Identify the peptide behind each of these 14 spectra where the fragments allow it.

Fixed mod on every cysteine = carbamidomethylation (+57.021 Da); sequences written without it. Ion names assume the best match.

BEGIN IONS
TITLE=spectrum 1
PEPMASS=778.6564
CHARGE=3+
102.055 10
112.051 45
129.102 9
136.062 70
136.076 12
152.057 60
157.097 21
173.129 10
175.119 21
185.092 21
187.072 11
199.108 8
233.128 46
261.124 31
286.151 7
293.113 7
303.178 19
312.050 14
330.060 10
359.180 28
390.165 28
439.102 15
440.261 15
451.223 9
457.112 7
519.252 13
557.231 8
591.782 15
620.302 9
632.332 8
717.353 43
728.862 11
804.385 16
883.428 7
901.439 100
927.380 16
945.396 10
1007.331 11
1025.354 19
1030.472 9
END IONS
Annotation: none made
Call: no reliable match

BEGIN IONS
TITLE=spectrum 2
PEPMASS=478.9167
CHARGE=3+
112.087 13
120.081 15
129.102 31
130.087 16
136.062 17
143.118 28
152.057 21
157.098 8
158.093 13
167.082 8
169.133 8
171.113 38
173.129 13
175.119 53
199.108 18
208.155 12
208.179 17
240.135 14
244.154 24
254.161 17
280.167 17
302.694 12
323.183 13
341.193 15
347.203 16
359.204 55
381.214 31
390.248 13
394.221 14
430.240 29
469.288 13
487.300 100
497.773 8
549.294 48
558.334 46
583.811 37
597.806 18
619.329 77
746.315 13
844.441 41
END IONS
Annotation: 112.087 immonium R-NH3 | 129.102 y1-H2O | 130.087 y1-NH3 | 171.113 a2 | 199.108 b2 | 244.154 y4++ | 280.167 b3-H2O | 323.183 internal-PSR-H2O | 341.193 internal-PSR | 381.214 b4-H3PO4 | 390.248 y3 | 469.288 y4-H2O | 487.300 y4 | 558.334 y5 | 746.315 b7-H2O
Call: TPVT(+79.97)PTSIAPSRK
Match probability: 65%
Competing matches: T(+79.97)PVTPTSIAPSRK (25%)
Positional isomers that this scan does not fully resolve.

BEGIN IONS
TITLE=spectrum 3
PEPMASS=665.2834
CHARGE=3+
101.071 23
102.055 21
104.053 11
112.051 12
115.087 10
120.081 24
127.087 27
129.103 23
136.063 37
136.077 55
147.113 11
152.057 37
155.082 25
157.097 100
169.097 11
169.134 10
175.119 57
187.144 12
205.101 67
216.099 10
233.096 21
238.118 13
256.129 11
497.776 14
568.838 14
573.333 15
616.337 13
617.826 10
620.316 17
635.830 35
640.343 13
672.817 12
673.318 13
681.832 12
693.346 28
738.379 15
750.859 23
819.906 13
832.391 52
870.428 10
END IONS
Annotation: none made
Call: no peptide assigned

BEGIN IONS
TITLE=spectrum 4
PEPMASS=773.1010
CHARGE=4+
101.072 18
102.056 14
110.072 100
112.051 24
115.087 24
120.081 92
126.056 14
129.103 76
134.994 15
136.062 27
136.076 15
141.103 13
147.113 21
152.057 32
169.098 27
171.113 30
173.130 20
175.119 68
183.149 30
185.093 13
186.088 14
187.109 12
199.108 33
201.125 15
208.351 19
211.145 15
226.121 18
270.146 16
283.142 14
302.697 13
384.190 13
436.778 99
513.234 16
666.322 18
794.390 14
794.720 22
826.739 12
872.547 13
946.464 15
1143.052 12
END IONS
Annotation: none made
Call: no confident match

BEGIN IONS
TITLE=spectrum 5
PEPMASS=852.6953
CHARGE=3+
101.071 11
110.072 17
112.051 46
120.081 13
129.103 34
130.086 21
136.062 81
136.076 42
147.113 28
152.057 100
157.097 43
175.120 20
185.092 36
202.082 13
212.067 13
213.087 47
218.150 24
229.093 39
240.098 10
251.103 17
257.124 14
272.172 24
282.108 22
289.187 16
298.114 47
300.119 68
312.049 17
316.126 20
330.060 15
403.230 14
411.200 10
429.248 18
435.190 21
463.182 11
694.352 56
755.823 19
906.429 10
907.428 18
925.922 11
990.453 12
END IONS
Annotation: none made
Call: no reliable match

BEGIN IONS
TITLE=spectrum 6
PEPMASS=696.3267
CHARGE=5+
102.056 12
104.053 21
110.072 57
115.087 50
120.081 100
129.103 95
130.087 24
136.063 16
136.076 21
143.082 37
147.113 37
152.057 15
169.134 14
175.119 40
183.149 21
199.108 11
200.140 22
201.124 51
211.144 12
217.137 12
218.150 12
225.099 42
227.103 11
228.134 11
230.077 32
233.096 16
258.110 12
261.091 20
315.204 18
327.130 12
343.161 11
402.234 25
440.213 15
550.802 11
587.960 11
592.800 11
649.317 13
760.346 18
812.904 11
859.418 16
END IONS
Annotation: none made
Call: unidentified

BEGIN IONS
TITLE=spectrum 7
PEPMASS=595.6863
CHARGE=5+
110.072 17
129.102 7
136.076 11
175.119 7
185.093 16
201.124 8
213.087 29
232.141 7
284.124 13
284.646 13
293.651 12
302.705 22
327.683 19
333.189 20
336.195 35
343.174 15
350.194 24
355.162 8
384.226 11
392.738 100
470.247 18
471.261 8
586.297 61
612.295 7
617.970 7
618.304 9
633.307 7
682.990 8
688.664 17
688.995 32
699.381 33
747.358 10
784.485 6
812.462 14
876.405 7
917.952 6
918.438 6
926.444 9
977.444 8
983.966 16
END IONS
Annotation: 110.072 immonium H | 136.076 immonium Y | 175.119 y1 | 185.093 internal-PD-CO | 213.087 internal-PD | 232.141 y2 | 284.124 internal-PDA | 284.646 b5-H2O++ | 293.651 b5++ | 333.189 y3 | 343.174 b3 | 350.194 b6++ | 355.162 internal-PDAA | 470.247 y4 | 471.261 b4 | 586.297 b5 | 633.307 y5 | 699.381 b6 | 747.358 y6 | 812.462 b7 | 876.405 y7 | 926.444 y16-H3PO4++ | 977.444 y8 | 983.966 y17-H3PO4++
Call: RADKDIIPDAAIRHS(+79.97)QETENYHTGR at M+1
Match probability: 95%
Competing matches: none
Modified residues: phosphorylation on S15; Calculated monoisotopic mass: 2972.3890 Da

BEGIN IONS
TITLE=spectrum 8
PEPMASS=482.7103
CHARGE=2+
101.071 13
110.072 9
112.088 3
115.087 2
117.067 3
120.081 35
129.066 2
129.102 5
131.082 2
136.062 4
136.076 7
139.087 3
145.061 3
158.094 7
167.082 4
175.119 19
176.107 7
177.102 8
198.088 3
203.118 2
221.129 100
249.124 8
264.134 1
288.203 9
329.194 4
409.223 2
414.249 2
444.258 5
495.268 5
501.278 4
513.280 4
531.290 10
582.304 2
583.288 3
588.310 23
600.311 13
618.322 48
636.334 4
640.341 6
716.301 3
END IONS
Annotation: 112.088 immonium R-NH3 | 120.081 immonium F | 158.094 y1-NH3 | 175.119 y1 | 221.129 a2 | 249.124 b2 | 288.203 y2 | 444.258 y4-H3PO4 | 531.290 y5-H3PO4 | 618.322 y6-H3PO4 | 716.301 y6
Call: TFSSS(+79.97)SLR
Match probability: 45%
Competing matches: TFSSSS(+79.97)LR (25%); TFSS(+79.97)SSLR (15%); TFS(+79.97)SSSLR (5%)
Positional isomers that this scan does not fully resolve.

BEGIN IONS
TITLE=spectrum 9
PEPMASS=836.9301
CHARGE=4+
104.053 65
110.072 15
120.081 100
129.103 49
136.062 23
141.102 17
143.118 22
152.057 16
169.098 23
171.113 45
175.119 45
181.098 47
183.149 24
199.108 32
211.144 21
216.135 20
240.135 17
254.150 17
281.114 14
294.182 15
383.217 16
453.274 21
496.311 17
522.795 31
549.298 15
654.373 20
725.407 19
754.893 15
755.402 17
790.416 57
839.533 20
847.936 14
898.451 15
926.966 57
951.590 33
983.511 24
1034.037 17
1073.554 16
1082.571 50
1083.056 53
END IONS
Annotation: none made
Call: none found

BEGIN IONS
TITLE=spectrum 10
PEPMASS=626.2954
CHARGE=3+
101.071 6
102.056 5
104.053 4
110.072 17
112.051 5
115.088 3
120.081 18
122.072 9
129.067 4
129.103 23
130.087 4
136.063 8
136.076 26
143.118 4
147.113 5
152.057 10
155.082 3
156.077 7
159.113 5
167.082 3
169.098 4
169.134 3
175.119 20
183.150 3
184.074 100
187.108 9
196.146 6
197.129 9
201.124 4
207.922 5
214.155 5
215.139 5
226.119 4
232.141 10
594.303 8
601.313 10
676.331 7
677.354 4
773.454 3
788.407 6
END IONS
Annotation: none made
Call: unknown

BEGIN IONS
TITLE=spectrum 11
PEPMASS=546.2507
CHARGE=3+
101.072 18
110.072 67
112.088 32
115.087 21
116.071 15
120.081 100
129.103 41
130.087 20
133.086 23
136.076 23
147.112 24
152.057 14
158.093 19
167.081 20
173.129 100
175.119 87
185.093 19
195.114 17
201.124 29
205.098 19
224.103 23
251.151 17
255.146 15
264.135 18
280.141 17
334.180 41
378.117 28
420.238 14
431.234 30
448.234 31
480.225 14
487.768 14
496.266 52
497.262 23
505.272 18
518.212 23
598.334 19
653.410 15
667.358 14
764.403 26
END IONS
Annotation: none made
Call: none found

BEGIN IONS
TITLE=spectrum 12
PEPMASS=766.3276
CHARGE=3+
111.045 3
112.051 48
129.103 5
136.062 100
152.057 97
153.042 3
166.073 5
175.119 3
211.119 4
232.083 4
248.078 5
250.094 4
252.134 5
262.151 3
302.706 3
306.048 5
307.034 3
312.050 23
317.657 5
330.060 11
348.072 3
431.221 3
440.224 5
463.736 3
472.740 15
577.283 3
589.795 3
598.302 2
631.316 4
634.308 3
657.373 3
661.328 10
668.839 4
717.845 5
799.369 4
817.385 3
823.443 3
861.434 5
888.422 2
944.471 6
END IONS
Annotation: 175.119 y1 | 211.119 b2-NH3 | 262.151 y2 | 317.657 b6++ | 431.221 b8++ | 440.224 b4 | 472.740 b9-H3PO4++ | 577.283 b5 | 634.308 b6 | 661.328 y6 | 817.385 y8-H3PO4 | 861.434 b8 | 888.422 y9-H3PO4 | 944.471 b9-H3PO4
Call: ARPDHGLNT(+79.97)PATASS(+79.97)PTSNSR
Match probability: 75%
Competing matches: ARPDHGLNT(+79.97)PATAS(+79.97)SPTSNSR (20%)
Positional isomers that this scan does not fully resolve.

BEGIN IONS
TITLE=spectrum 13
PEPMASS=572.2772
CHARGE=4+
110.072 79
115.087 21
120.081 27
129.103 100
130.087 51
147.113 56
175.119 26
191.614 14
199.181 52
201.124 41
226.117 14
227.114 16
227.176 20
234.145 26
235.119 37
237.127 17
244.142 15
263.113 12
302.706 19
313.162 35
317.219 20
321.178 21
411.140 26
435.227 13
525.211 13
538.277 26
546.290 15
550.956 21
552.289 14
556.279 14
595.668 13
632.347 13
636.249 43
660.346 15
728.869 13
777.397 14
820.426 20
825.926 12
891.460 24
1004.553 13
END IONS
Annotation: none made
Call: not identified

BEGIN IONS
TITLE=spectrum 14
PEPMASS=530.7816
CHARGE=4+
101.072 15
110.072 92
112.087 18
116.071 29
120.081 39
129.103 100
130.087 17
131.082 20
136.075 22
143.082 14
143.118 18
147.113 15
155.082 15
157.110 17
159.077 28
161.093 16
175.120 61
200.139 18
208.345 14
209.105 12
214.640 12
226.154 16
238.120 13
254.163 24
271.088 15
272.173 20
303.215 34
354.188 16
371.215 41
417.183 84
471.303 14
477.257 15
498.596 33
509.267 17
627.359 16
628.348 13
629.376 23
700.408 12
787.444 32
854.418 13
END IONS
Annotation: none made
Call: unidentified

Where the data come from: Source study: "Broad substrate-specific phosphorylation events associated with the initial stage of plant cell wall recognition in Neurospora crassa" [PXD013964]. Sampled organism(s): Neurospora crassa. Source instrument: Q Exactive.